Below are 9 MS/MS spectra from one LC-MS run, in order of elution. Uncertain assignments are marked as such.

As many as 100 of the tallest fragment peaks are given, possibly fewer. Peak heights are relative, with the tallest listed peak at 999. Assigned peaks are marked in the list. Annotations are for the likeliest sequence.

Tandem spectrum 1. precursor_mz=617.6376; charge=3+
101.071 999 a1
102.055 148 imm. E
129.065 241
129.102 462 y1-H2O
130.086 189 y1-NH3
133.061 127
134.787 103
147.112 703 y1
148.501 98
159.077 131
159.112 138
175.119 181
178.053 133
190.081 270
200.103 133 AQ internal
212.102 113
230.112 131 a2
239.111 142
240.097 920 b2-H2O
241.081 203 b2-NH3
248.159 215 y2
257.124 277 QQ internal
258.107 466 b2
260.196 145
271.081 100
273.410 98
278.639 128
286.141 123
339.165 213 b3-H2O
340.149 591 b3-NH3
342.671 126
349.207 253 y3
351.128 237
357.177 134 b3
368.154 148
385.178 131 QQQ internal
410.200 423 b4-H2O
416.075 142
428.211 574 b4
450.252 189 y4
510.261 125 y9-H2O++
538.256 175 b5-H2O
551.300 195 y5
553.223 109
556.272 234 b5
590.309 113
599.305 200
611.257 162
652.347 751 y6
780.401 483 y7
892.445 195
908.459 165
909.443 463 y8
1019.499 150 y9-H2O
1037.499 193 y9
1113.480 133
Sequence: QEVAQQQQQ[Deamidated]QTTTTTK isolated at M+2 (45%); or QEVAQQQQ[Deamidated]QQTTTTTK isolated at M+2 (30%); or QEVAQQQ[Deamidated]QQQTTTTTK isolated at M+2 (10%); or another sequence or form (15%)

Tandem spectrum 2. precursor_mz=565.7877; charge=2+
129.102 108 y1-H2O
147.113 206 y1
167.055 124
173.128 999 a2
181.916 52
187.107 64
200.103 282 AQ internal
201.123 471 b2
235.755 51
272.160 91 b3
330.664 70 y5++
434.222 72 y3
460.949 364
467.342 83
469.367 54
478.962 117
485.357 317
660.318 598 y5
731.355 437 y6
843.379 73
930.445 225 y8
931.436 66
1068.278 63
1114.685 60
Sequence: SIAQAPEE[Carbamidomethyl]TK (65%); or SIAQAPE[Carbamidomethyl]ETK (5%); or another sequence or form (30%)

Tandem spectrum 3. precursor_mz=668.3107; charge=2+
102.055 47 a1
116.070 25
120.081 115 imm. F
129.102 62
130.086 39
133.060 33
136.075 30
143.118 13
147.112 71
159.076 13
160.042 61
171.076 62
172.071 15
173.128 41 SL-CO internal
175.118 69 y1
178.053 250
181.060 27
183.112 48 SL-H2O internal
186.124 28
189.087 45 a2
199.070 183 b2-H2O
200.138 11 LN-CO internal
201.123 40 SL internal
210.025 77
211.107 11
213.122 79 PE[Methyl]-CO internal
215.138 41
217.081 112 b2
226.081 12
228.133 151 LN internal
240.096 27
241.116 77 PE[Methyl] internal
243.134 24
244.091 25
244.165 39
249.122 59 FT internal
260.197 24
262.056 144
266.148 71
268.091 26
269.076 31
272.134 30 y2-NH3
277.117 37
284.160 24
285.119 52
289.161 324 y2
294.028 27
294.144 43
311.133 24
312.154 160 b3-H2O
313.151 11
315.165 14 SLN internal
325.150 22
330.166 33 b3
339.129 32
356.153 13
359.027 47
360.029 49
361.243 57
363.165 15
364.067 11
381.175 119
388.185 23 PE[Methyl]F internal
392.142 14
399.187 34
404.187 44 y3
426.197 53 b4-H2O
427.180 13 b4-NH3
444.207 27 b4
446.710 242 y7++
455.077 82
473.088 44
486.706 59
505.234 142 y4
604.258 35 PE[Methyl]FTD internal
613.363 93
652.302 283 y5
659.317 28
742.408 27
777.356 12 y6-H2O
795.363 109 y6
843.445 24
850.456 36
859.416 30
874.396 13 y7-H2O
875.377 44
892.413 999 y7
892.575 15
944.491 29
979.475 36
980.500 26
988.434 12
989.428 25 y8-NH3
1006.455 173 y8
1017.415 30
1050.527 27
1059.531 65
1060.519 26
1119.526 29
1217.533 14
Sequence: ESLNPE[Methyl]FTDNR (90%)
Modifications: methylation on E6; Molecular formula: C56H86N16O22; Theoretical neutral mass: 1334.6103 Da; Intensity explained: 59%; Backbone bonds with an ion: 9 of 10

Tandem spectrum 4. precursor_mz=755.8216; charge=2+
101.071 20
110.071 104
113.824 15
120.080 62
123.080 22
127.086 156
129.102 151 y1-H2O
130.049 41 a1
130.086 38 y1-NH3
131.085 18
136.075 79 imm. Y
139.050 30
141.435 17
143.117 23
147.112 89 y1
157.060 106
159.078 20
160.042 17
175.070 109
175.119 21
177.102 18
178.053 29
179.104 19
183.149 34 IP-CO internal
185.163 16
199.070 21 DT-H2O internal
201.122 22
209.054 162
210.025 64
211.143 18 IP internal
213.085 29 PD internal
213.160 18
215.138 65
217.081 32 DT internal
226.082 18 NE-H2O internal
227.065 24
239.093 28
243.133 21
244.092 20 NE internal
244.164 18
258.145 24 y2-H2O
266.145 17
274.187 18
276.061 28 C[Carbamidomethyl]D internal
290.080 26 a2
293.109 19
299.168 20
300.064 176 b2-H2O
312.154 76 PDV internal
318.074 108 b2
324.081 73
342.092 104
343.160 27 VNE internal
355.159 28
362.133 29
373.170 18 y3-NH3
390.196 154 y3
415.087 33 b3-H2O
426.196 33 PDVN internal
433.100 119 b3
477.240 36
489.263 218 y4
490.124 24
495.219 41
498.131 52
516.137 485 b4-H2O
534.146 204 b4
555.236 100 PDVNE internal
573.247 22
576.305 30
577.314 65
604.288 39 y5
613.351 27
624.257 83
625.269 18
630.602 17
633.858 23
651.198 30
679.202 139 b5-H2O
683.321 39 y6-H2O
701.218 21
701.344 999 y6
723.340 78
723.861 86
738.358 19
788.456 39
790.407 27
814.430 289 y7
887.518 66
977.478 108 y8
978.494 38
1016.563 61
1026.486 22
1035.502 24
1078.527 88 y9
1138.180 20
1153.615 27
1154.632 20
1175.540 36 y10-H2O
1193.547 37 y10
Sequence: [Acetyl]-DC[Carbamidomethyl]DTYIPDVNEK (90%)
Modifications: acetylation on the N-terminus and carbamidomethylation on C2; Molecular formula: C63H95N15O26S; Theoretical neutral mass: 1509.6293 Da; Intensity explained: 62%; Backbone bonds with an ion: 9 of 11

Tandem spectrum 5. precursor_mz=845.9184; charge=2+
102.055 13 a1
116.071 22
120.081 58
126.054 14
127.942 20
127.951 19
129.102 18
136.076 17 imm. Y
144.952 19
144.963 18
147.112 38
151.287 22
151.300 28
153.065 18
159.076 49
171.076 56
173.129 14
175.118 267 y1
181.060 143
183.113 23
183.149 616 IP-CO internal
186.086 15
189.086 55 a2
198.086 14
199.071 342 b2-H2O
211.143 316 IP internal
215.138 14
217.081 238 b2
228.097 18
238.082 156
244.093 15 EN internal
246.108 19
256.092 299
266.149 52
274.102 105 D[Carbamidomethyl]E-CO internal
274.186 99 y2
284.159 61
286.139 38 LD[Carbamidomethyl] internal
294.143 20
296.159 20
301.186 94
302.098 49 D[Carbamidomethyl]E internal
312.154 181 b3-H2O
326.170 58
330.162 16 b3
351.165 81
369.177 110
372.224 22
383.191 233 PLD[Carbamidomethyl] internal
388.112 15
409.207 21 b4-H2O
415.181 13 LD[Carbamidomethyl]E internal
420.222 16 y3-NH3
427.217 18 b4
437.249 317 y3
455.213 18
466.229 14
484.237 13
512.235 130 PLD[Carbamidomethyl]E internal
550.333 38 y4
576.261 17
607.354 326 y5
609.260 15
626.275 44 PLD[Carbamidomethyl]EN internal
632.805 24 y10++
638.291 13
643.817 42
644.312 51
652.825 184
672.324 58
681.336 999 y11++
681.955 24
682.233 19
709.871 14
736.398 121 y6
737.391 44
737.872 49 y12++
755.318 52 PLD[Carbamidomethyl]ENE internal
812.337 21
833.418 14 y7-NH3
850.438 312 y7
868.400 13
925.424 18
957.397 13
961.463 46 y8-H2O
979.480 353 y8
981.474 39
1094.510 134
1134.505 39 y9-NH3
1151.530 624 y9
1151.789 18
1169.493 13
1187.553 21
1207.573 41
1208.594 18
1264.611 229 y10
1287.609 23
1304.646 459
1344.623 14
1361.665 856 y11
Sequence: ESIPLD[Carbamidomethyl]ENEGIYVR (75%); or another sequence or form (25%)

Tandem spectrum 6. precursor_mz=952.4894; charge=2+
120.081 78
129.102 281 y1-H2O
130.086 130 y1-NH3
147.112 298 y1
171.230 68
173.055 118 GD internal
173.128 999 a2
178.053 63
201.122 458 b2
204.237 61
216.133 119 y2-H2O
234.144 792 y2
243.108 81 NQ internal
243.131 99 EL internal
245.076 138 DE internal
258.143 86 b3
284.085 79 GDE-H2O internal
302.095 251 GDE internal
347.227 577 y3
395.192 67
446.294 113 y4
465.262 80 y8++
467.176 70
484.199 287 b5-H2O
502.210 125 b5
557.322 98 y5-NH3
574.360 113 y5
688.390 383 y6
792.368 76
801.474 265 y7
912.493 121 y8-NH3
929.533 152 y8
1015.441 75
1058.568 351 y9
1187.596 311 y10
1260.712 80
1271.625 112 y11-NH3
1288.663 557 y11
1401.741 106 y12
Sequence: SIGDELTEEQLNQVISK isolated at M+1 (99%)
Modifications: none; Molecular formula: C80H135N21O32; Theoretical neutral mass: 1901.9582 Da; Intensity explained: 92%; Backbone bonds with an ion: 14 of 16

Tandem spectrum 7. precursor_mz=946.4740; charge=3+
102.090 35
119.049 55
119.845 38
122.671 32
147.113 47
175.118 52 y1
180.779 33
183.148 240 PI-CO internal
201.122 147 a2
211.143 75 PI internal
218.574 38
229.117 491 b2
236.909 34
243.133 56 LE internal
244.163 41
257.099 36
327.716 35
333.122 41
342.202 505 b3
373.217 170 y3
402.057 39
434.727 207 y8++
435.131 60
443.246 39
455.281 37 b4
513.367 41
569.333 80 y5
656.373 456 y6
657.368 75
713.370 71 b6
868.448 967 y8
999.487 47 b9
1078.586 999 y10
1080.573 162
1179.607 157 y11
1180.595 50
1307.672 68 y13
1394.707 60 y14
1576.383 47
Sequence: DLILEESQAQNEASGATPIPDSPVPTR isolated at M+2 (98%)
Modifications: none; Molecular formula: C120H195N33O46; Theoretical neutral mass: 2834.3934 Da; Intensity explained: 83%; Backbone bonds with an ion: 14 of 26

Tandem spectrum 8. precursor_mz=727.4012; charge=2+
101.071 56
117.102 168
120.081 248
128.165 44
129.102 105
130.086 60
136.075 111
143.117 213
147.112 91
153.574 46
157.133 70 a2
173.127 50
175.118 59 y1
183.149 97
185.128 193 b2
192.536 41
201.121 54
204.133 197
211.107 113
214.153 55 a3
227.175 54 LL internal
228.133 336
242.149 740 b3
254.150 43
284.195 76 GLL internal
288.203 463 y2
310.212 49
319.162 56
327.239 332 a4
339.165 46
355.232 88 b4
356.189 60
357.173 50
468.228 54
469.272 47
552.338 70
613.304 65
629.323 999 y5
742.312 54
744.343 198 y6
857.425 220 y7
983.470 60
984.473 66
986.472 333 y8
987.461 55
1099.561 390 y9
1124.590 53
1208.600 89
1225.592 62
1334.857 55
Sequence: LAGLLQ[Deamidated]IDPEDLR (90%)
Modifications: deamidation on Q6; Molecular formula: C64H108N16O22; Theoretical neutral mass: 1452.7824 Da; Intensity explained: 58%; Backbone bonds with an ion: 9 of 12

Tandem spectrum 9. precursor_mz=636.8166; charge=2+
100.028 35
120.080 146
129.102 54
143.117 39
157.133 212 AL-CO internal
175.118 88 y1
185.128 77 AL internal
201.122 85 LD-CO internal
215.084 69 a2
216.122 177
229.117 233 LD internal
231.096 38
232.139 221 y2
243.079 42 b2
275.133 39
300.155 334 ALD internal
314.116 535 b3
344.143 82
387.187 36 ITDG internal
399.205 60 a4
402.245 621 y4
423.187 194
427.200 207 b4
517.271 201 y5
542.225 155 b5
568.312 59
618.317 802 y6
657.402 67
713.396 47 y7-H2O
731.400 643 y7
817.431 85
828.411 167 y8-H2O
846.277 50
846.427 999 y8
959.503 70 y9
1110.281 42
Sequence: C[Pyro-carbamidomethyl]VALDITDGLGR (75%); or another sequence or form (25%)

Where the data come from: Organisms in this study: Dictyostelium discoideum and Salmonella enterica subsp. enterica serovar Typhimurium str. 14028S. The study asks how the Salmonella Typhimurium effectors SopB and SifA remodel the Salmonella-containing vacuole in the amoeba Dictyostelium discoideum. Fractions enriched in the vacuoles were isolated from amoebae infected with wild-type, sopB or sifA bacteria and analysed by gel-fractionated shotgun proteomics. Conditions of this sample: fraction: gel slice 4. Proteolysis was carried out with trypsin. Instrument: Q Exactive, HCD.